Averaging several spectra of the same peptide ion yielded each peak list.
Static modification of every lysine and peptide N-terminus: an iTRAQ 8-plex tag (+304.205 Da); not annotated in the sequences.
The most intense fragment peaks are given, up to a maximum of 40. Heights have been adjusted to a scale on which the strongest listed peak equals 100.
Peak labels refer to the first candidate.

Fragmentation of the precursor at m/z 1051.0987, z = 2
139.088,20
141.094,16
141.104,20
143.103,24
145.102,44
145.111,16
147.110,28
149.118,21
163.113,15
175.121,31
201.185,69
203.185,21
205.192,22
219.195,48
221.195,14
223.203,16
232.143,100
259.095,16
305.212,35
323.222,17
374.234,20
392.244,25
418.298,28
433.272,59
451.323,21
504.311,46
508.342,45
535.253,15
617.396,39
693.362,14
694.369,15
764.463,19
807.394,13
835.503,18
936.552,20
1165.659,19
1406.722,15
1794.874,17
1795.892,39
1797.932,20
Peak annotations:
- y1 +K, 451.323
- y2 +G, 508.342
- y8, 1165.659
- b1 +Q, 433.272
- b2 +A, 504.311
- b3 +I, 617.396
- b4 +F, 764.463
- b5 +A, 835.503
- b6 +T, 936.552
- cleaved tag, 305.212
Candidate: QAIFATPAFQVDGK 99%
PTMs: only the fixed ones
Theoretical neutral mass: 2100.1829 Da
Explained intensity: 29%
Source protein: Periplasmic chaperone PpiD (ppiD, P0ADY1)
Location: 119-132
Species: Escherichia coli
Residues whose order the peaks leave open: P7-D12

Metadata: Taxonomy: Escherichia coli. Spectra were acquired by HCD fragmentation.